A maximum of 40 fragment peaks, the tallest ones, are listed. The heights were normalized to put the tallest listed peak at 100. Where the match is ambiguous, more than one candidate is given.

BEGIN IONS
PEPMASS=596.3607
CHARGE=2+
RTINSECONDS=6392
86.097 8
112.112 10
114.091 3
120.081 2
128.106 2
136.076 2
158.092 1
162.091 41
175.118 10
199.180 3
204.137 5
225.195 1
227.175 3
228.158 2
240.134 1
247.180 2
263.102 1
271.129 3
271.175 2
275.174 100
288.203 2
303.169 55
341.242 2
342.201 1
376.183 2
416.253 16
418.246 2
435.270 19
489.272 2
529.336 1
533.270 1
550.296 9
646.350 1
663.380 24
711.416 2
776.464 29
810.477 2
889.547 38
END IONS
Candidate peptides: {"[Delta:H(2)C(2)]-LYLILDFLR": 0.85}
Modified residues: an acetaldehyde adduct on the N-terminus
Monoisotopic mass: 1190.7063 Da
Error: +0.4 ppm
Share of listed intensity explained: 84%
Backbone bonds with an ion: 7 of 8
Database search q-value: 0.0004
Measured neutral mass: 1190.707 Da
Residues the ladder does not order: L1-Y2
Ion assignments:
275.174 a2
303.169 b2
889.547 y7
776.464 y6
663.380 y5
435.270 y3
416.253 b3
175.118 y1
112.112 a1
550.296 y4
86.097 immonium L/I
199.180 int(LI-CO)
227.175 int(LI)
120.081 immonium F
136.076 immonium Y
271.175 y2-NH3
376.183 int(LDF)
418.246 y3-NH3
489.272 int(ILDF)
288.203 y2
158.092 y1-NH3
342.201 int(ILD)
646.350 y5-NH3
533.270 y4-NH3
529.336 b4
263.102 int(DF)

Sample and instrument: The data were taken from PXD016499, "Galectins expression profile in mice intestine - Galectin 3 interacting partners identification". The specimen is from Mus musculus. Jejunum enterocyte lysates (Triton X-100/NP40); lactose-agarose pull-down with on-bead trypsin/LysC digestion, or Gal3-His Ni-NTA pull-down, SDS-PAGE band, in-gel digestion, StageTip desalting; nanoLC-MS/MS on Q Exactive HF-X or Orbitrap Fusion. The sample: strain: C57BL/6; material: jejunum enterocytes. Enzyme used for proteolysis: trypsin. The data were collected using HCD fragmentation.